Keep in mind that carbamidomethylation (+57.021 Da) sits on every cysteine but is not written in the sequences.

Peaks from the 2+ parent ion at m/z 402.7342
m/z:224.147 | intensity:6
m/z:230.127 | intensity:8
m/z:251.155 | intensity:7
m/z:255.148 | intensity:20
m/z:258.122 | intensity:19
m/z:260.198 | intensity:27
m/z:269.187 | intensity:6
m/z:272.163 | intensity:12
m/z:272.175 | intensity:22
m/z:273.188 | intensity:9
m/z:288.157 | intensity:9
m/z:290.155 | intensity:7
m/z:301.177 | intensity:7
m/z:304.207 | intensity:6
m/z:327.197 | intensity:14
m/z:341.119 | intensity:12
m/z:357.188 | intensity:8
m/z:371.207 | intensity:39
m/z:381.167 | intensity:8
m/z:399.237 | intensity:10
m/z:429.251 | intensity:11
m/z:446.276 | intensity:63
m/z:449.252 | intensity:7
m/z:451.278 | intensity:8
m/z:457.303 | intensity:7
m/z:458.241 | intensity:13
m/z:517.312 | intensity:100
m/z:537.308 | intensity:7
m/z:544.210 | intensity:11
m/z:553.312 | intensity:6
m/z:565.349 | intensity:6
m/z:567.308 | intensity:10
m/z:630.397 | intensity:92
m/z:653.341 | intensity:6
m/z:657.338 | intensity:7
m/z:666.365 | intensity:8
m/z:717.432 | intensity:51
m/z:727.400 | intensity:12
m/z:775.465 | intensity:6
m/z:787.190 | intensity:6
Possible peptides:
1. SSIAWLK, near certain
Elemental formula: C38H61N9O10
Mass error: -0.4 ppm
Intensity explained: 64%
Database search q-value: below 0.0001
From protein: Glycerophosphoryl diester phosphodiesterase family protein (BruAb1_1172, Q57CX3)
Position in protein: 7-13
Taxon: Brucella abortus
Precursor neutral mass: 803.454 Da
Stretches of unproven order: L6-K7
Labelled peaks:
- 517.312: y4
- 630.397: y5
- 446.276: y3
- 717.432: y6
- 371.207: internal IAW
- 260.198: y2
- 258.122: internal AW
- 458.241: internal SIAW
- 272.163: internal SIA
- 429.251: y3-NH3
- 288.157: b3
- 230.127: internal AW-CO

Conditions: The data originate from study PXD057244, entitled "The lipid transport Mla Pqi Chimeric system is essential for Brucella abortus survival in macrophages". Sample from Brucella abortus. Sample details: material: cell lysate; extract: Strep-tag affinity pull-down of MpcA (MagStrep XT beads). The digestion used trypsin. The peptides were measured on timsTOF Pro.